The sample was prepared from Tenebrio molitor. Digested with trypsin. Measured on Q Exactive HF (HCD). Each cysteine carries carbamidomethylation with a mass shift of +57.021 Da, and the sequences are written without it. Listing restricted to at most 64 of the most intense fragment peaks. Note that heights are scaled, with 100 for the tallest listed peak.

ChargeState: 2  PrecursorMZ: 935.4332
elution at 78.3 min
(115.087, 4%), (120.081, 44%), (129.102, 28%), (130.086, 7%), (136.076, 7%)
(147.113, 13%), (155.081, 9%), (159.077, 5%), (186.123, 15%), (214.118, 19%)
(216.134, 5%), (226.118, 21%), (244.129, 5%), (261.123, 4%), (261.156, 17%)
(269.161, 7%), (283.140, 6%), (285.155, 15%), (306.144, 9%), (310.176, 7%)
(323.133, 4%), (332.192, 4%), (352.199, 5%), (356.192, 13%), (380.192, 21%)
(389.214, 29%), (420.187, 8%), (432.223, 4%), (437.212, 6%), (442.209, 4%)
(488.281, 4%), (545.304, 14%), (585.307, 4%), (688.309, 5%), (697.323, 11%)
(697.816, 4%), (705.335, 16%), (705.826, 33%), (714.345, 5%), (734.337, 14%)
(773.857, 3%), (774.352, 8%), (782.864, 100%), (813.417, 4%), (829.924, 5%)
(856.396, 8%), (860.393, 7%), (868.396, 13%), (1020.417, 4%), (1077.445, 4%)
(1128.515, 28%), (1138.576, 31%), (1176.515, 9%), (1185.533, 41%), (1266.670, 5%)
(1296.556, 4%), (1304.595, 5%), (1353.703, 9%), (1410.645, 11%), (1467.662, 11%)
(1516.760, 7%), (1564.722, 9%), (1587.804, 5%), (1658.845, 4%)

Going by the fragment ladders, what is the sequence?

Given a precursor m/z of 935.4332 and a charge of 2+, the neutral mass equals 1868.852 Da.

y ions in order from the C-terminus, measured from water plus a proton (19.018):
y1 147.113: +128.095 = K
y2 261.156: +114.043 = N
y3 332.192: +71.036 = A
y4 389.214: +57.022 = G
y5 488.281: +99.067 = V
y6 545.304: +57.023 = G
y7 705.335: +160.031 = C(+57.02)
y8 868.396: +163.061 = Y
y10 1128.515: +260.119 = a gap that may be L/I + M(+15.99), or P + Y (this step gives no order)
y11 1185.533: +57.018 = G
y13 1410.645: +225.112 = a gap that may be P + Q (this step gives no order)
y14 1467.662: +57.017 = G
y15 1564.722: +97.060 = P
From the final y ion to the full peptide (MH+): 305.14 = an unread stretch

b ions: N-terminus first, starting mass one proton (1.007):
b2 159.077: +158.070 = a gap that may be A + S, or G + T (this step gives no order)
b3 306.144: +147.067 = F

Sequence with mass gaps: [158.070 Da]FPG[225.112 Da]G[260.119 Da]YCGVGANK.

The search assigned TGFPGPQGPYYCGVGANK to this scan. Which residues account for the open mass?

TG weighs 158.069, for the gap of 158.070.
PQ weighs 225.111, for the gap of 225.112.
PY weighs 260.116, for the gap of 260.119.
Total: 1868.852 Da calculated, 1868.852 Da from the precursor.

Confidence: 99%
Fragment matches: imm. F (120.08) | y1-H2O (129.10) | y1-NH3 (130.09) | imm. Y (136.08) | y1 (147.11) | PG internal (155.08) | b2 (159.08) | GVG internal (214.12) | PQ internal (226.12) | y2-NH3 (244.13) | PY internal (261.12) | y2 (261.16) | GPQ internal (283.14) | GVGA internal (285.16) | b3 (306.14) | y3 (332.19) | PGPQ internal (380.19) | y4 (389.21) | PGPQG internal (437.21) | b5-H2O (442.21) | y5 (488.28) | y6 (545.30) | y7-NH3 (688.31) | y7 (705.34) | y13^2+ (705.83) | y14^2+ (734.34) | y15-NH3^2+ (774.35) | y15^2+ (782.86) | y16^2+ (856.40) | y8 (868.40) | y10 (1128.52) | y11 (1185.53) | y12-NH3 (1296.56) | y13 (1410.65) | y14 (1467.66) | y15 (1564.72)